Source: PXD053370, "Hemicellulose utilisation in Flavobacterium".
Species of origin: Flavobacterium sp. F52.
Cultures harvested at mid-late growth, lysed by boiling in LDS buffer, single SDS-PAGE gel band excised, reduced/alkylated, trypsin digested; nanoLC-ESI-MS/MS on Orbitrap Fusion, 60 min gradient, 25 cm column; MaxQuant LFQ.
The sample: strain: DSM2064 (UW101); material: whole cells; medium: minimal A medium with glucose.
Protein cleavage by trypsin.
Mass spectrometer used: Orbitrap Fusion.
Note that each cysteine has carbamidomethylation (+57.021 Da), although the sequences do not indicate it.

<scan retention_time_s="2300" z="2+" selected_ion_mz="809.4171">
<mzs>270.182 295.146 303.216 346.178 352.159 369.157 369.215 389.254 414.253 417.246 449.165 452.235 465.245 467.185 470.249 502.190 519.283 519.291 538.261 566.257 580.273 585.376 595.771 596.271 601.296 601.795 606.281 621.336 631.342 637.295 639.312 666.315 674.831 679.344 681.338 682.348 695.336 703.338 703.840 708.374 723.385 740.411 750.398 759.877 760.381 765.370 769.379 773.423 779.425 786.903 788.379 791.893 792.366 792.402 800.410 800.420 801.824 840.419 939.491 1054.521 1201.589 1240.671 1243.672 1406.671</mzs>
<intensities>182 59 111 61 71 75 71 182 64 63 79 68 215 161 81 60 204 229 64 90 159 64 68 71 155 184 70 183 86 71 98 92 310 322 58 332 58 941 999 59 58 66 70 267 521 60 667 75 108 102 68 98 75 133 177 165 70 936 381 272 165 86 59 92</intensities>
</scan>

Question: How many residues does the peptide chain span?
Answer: Peptide length = 14 residues.

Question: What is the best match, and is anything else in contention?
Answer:
- VIGFFDVASYSEKR (confident, 99%)

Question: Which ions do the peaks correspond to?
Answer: y12++ iso1 703.84, y12++ 703.34, y7+ 840.42, y6+ 769.38, y8+ 939.49, y5+ 682.35, b6+ 679.34, y11++ 674.83, y9+ 1054.52, y13++ 759.88, y4+ 519.29, y10++ iso1 601.80, b3+ 270.18, a4+ 389.25, parent-H2O++ 800.41, y10+ 1201.59, y10++ 601.30, y2+ 303.22, y11-NH3++ 666.32, y8++ 470.25, y3-H2O+ 414.25, b4+ 417.25, FF internal 295.15

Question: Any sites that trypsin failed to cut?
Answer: 1 missed, following K13.

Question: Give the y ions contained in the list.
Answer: y2, y4, y5, y6, y7, y8, y9, y10, y11, y12 and y13.

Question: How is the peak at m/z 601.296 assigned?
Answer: m/z 601.296 = y10++; the last 10 residues (FDVASYSEKR), charge 2+.